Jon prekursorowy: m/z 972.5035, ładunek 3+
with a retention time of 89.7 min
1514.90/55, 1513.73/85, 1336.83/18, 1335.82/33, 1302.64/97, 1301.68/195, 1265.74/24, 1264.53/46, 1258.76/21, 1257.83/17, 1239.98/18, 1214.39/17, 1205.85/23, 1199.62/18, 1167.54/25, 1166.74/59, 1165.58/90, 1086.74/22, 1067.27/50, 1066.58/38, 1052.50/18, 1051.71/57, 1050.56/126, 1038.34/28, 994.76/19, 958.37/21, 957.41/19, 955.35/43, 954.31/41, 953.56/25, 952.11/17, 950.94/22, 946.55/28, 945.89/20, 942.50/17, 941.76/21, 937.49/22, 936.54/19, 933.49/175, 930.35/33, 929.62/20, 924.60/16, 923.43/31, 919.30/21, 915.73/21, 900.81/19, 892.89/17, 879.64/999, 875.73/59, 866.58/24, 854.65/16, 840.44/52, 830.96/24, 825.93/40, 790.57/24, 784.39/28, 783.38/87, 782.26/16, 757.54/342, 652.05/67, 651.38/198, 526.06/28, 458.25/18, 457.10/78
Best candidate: no peptide assigned
Neutral mass: 2914.489 Da

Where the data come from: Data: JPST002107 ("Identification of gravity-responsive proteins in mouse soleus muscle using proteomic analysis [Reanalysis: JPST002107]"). The sample was obtained from Mus musculus. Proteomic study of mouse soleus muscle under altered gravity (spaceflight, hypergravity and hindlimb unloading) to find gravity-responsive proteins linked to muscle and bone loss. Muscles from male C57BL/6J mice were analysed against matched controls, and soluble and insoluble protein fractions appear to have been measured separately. The protease here was trypsin. For these measurements the instrument was LTQ Orbitrap Elite and fragmentation was done by CID. Fragment m/z values are accurate only to about 0.5.